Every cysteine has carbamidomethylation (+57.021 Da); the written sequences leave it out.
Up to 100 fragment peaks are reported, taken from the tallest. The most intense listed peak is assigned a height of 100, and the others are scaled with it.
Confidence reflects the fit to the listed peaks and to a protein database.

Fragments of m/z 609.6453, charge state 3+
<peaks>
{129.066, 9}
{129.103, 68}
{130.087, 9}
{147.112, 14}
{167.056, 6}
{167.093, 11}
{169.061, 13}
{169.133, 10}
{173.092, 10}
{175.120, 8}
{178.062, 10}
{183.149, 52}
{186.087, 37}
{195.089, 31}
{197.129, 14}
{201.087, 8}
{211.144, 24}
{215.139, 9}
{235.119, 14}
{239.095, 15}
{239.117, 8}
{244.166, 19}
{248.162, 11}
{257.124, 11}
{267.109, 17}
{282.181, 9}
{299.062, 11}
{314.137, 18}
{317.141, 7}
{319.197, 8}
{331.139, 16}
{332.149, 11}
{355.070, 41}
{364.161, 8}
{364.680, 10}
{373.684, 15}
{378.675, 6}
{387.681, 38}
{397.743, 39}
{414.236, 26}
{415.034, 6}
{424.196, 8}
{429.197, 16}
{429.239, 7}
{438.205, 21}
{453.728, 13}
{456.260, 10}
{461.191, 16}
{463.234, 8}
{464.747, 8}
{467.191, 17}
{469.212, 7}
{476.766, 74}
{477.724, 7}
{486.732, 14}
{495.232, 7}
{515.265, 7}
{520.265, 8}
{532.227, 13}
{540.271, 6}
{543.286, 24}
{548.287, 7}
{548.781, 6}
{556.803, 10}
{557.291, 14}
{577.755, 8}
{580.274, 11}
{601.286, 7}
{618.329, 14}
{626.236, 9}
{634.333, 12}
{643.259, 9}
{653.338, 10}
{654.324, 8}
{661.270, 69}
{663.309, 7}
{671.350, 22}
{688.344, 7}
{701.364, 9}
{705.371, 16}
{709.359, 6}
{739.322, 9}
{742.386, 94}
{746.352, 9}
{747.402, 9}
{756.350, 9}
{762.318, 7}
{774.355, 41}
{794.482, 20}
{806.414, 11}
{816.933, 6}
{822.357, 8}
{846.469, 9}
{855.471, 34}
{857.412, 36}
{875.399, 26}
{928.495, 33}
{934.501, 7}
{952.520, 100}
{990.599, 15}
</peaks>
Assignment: GHHEAELTPLAQSHATK - 0.99
Chemical formula: C78H123N25O26
Theoretical neutral mass: 1825.9071 Da
Precursor error: +3.8 ppm
Matched intensity: 60%
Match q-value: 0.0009
Neutral mass: 1825.914 Da
Fragment ions: 129.103 (y1-H2O) | 130.087 (y1-NH3) | 147.112 (y1) | 167.093 (a2) | 173.092 (internal AT) | 183.149 (internal PL-CO) | 195.089 (b2) | 197.129 (internal LT-H2O) | 201.087 (internal EA) | 211.144 (internal PL) | 215.139 (internal LT) | 239.117 (internal HE-CO) | 248.162 (y2) | 267.109 (internal HE) | 282.181 (internal PLA) | 314.137 (b3-H2O) | 319.197 (y3) | 331.139 (b6++) | 332.149 (b3) | 378.675 (b7-H2O++) | 387.681 (b7++) | 424.196 (internal AQSH) | 429.197 (b8-H2O++) | 438.205 (b8++) | 456.260 (y4) | 461.191 (b4) | 467.191 (internal HEAE) | 476.766 (y9++) | 477.724 (b9-H2O++) | 486.732 (b9++) | 532.227 (b5) | 543.286 (y5) | 634.333 (internal PLAQSH) | 643.259 (b6-H2O) | 653.338 (y6-H2O) | 654.324 (y6-NH3) | 661.270 (b6) | 671.350 (y6) | 742.386 (y7) | 746.352 (b14-NH3++) | 756.350 (b7-H2O) | 774.355 (b7) | 855.471 (y8) | 875.399 (b8) | 952.520 (y9)

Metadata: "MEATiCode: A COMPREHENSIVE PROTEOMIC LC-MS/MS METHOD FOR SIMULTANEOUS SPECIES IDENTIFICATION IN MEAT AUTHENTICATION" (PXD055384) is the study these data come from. Proteins were digested with trypsin. Instrument: Q Exactive; fragmentation: HCD.